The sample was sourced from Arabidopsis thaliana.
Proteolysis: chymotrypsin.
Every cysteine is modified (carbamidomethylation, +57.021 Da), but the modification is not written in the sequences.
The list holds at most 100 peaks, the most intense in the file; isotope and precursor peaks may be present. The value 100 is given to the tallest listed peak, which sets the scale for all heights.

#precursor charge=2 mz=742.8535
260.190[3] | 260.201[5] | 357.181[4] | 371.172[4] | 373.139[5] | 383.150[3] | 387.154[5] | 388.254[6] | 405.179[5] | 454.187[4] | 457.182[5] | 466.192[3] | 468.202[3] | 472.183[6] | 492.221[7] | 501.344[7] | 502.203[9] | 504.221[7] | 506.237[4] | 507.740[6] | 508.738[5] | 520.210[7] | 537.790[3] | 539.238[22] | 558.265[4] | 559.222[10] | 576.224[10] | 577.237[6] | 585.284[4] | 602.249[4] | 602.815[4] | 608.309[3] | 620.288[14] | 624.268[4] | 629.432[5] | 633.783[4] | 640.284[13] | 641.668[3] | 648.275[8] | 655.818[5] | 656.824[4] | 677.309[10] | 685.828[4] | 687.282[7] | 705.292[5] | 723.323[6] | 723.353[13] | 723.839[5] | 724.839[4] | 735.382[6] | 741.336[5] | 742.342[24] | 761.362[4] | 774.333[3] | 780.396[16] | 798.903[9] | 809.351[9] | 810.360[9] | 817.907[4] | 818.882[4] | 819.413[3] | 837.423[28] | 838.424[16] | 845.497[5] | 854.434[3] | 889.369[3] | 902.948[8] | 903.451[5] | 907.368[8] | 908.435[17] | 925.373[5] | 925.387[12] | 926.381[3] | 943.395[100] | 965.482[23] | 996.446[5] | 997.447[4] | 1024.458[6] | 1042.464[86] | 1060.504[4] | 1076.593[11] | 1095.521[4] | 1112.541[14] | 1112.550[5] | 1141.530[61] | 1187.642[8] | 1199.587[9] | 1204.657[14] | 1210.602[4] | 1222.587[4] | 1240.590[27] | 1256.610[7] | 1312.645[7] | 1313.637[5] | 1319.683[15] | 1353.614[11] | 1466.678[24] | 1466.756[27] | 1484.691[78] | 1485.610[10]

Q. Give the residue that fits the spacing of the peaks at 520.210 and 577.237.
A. Subtraction gives 57.027, which matches the residue mass of glycine (G) (57.021).

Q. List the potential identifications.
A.
1. GGGGGSFGAGGGFGSRSL (confidence 99%)

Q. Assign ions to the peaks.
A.
m/z 492.221: a7+
m/z 502.203: b7-H2O+
m/z 520.210: b7+
m/z 559.222: b8-H2O+
m/z 577.237: b8+
m/z 620.288: y14-NH3++
m/z 633.783: b16++
m/z 648.275: b9+
m/z 677.309: b17++
m/z 685.828: y16++
m/z 687.282: b10-H2O+
m/z 705.292: b10+
m/z 780.396: y8+
m/z 819.413: y9-H2O+
m/z 837.423: y9+
m/z 838.424: y9+ iso1
m/z 965.482: y11+
m/z 1095.521: y12-NH3+
m/z 1112.550: y12+
m/z 1199.587: y13+
m/z 1256.610: y14+
m/z 1353.614: b17+
m/z 1484.691: precursor+

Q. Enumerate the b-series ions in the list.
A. b7, b8, b9, b10, b16 and b17.

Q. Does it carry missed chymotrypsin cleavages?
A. Uncut after F7 and F13; total 2.